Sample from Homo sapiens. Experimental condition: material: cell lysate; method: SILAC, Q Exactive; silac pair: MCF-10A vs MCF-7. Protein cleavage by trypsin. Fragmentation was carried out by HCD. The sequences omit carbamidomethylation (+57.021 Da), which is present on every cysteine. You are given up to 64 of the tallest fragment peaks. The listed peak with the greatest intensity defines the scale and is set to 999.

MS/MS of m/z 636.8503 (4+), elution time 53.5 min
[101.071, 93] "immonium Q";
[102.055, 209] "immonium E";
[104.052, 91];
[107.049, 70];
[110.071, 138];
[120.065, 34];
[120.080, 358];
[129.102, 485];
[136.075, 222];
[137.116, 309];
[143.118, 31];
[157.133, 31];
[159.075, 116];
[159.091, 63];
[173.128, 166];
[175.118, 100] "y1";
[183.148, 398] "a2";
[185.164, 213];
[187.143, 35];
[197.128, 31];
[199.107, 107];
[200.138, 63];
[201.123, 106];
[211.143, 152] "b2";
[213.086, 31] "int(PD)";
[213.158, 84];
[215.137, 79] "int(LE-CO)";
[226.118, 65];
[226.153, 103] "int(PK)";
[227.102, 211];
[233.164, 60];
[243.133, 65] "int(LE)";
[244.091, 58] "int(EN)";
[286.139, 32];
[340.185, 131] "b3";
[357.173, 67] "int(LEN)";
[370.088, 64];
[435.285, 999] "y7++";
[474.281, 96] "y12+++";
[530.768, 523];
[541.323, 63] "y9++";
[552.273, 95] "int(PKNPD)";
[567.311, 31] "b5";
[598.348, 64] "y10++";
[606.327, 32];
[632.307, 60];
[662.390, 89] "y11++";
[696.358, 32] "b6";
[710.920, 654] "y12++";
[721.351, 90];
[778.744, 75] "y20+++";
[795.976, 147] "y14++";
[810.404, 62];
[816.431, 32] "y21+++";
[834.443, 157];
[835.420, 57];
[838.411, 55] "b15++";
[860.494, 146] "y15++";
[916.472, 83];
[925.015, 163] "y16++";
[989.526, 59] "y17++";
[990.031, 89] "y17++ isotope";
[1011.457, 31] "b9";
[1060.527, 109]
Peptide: PLENLEEEGLPKNPDLRIAQLR
Probability: 99%
Modifications: none
Precursor error: +0.5 ppm
Matched intensity: 50%
From protein: 26S proteasome non-ATPase regulatory subunit 6 (PSMD6, Q15008)
Location: 2-23
Taxon: Homo sapiens
Stretches of unproven order: N4-L5, P14-D15, L16-L21